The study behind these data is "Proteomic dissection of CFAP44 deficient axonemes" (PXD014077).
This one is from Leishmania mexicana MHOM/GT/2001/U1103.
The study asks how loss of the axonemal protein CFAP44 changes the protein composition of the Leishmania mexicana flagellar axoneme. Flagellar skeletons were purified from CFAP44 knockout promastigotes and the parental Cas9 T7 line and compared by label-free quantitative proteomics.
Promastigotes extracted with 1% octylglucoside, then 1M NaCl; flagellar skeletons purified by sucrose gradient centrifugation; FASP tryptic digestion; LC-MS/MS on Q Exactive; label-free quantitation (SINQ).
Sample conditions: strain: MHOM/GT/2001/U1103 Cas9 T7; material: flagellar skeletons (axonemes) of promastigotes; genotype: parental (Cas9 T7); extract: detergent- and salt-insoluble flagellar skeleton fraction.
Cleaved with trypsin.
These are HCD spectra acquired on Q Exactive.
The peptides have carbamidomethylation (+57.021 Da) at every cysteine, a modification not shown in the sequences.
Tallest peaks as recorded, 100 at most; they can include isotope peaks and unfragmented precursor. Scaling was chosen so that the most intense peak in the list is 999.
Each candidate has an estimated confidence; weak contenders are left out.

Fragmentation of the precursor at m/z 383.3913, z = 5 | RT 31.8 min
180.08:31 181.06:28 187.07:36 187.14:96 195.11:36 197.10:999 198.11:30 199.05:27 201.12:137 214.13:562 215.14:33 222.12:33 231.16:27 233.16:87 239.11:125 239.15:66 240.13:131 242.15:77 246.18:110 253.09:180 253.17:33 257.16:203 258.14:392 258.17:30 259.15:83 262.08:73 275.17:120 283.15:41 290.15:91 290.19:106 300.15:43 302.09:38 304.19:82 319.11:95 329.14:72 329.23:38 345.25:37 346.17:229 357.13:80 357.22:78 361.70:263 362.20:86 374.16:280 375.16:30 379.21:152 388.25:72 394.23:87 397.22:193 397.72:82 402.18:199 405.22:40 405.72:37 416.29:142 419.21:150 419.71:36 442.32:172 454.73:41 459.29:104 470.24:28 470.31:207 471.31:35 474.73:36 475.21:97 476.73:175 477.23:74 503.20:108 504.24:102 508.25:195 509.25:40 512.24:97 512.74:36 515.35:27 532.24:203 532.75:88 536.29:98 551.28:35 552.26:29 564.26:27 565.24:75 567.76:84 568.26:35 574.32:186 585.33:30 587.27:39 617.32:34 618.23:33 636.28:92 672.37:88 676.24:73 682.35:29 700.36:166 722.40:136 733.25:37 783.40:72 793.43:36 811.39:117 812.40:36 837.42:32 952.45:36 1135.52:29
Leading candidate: GRCEDDLRSLHDAIQK
Est. probability: 0.99
PTMs: only the fixed ones; Formula: C77H129N27O28S; Precursor mass error: -1.0 ppm; Explained intensity: 40%; Cleavages seen: 9 of 15; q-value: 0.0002; Measured neutral mass: 1911.920 Da
Peak identities: b(2)-NH3 197.10 | b(2)-NH3 M+1 198.11 | b(2) 214.13 | y(2)-H2O 257.16 | y(2)-NH3 258.14 | y(2)-NH3 M+1 259.15 | y(2) 275.17 | int(DAI) 300.15 | a(3) 346.17 | b(3)-NH3 357.13 | int(LRS) 357.22 | b(3) 374.16 | b(3) M+1 375.16 | y(3) 388.25 | y(10)³⁺ 394.23 | y(4) 459.29 | int(LRSL) 470.31 | int(LRSL) M+1 471.31 | a(4) 475.21 | b(4) 503.20 | y(5) 574.32 | b(5) 618.23 | b(6) 733.25